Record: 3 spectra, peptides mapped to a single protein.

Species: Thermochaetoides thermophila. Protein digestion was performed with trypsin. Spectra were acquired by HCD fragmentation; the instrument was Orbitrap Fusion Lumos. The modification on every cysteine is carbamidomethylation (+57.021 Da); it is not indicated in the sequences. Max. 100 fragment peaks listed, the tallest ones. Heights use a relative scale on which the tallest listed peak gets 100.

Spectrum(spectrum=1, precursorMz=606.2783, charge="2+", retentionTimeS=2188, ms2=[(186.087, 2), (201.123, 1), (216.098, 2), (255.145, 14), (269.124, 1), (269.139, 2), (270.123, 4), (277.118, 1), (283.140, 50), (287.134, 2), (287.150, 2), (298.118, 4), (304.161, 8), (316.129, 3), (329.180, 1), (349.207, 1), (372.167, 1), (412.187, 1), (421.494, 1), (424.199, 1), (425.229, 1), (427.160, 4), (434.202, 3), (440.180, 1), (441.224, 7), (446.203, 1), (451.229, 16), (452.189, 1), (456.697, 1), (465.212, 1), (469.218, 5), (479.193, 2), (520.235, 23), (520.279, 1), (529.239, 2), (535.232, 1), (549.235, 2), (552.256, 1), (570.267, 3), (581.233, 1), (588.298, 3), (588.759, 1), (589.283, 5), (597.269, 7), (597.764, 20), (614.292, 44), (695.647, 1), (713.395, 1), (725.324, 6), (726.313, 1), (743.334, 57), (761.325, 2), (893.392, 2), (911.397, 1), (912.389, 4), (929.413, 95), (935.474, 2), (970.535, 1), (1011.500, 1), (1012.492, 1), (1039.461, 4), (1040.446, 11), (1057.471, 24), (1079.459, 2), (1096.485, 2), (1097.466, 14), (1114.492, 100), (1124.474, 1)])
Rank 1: PGQWEYFER
Chance of being right: 99%
Peak assignments:
ion	m/z
y8	1114.49
y6	929.41
y5	743.33
b3	283.14
y4	614.29
y7	1057.47
y7-18^2	520.24
parent-17^2	597.76
y3	451.23
y8-17	1097.47
a3	255.15
y7-17	1040.45
y2	304.16
parent-18^2	597.27
a4	441.22
y5-18	725.32
b4	469.22
y7-18	1039.46
int WE-18	298.12
y6-17	912.39
y3-17	434.20
int WE	316.13
b6	761.33
y2-17	287.13
y8-18	1096.49
int GQ	186.09
int WEY	479.19
y8-17^2	549.24
y7^2	529.24
b5-17	581.23
b4-17	452.19
y6^2	465.21
int EYF	440.18
y5-17	726.31
y6-18	911.40
int FE	277.12
y6-17^2	456.70
y5^2	372.17

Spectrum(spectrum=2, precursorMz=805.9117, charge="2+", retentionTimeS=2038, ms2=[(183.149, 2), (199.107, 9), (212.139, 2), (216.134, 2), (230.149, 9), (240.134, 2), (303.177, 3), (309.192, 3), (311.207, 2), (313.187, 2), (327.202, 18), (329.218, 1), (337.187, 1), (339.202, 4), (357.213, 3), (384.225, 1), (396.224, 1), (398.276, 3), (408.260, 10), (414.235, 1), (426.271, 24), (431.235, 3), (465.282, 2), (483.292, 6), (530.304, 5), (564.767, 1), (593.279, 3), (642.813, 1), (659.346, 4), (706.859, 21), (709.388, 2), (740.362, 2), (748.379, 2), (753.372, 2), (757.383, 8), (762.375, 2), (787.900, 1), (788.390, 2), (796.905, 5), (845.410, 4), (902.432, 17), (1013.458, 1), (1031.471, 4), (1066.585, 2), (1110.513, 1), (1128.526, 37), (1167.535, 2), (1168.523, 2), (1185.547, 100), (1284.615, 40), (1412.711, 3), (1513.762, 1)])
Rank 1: PTKVGPEGGEEVQGAR
Chance of being right: 99%
Peak assignments:
ion	m/z
y12	1185.55
y13	1284.62
y11	1128.53
b4	426.27
y14^2	706.86
b3	327.20
y9	902.43
b4-18	408.26
int TK	230.15
b2	199.11
y15^2	757.38
b5	483.29
parent-18^2	796.91
y5	530.30
y8	845.41
y6	659.35
y10	1031.47
y14	1412.71
y3	303.18
y4	431.24
b3-18	309.19
a4	398.28
y12^2	593.28
y12-17	1168.52
y7	788.39
b7	709.39
int TK-18	212.14
b5-18	465.28
y15-18^2	748.38
y12-18	1167.54
int TKV-18	311.21
y11^2	564.77
int TKV	329.22
y11-18	1110.51
y10-18	1013.46
y13^2	642.81
y15	1513.76

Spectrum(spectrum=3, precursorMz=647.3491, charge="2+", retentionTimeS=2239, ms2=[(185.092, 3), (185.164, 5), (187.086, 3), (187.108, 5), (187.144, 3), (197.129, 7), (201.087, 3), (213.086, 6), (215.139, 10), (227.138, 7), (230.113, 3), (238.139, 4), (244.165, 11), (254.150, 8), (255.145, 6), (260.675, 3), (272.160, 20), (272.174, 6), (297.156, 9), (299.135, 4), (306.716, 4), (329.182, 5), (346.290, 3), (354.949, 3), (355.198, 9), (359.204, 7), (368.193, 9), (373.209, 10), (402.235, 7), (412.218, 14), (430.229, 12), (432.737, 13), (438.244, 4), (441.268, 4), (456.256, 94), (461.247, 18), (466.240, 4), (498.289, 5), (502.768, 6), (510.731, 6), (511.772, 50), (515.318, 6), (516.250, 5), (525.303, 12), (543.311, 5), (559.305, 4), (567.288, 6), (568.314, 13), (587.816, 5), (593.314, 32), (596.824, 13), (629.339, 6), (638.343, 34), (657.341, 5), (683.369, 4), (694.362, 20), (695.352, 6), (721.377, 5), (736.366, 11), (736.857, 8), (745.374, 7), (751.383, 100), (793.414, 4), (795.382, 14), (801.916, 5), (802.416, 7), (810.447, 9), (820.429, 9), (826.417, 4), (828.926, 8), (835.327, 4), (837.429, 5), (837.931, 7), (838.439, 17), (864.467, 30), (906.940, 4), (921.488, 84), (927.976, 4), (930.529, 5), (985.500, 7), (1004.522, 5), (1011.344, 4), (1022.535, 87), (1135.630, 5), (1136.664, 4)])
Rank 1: TGLTGLGTHPSPR
Chance of being right: 99%
Peak assignments:
ion	m/z
y7	751.38
y4	456.26
y9	921.49
parent-18^2	638.34
y5	593.31
y8	864.47
b3	272.16
y6	694.36
y9^2	461.25
b9	838.44
b5-18	412.22
y12^2	596.82
y11^2	568.31
y8^2	432.74
b6-18	525.30
b5	430.23
a3	244.17
b4	373.21
int LT	215.14
b9-18	820.43
a9	810.45
b4-18	355.20
b3-18	254.15
a5	402.24
y3	359.20
int LT-18	197.13
y2	272.17
a6	515.32
y2-17	255.15
b11-18	1004.52
y11	1135.63
y12-18^2	587.82
int GLTG	329.18
b6	543.31
y4-18	438.24
b8-18	683.37
y11-18^2	559.31
int PS	185.09
int LT-28	187.14

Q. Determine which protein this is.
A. NADH-ubiquinone oxidoreductase-like protein (CTHT_0029890, G0S8H4, Chaetomium thermophilum).

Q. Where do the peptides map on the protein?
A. TGLTGLGTHPSPR (34-46), PTKVGPEGGEEVQGAR (112-127), PGQWEYFER (251-259).

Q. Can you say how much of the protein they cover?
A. 38 of the 261 residues, or 15%.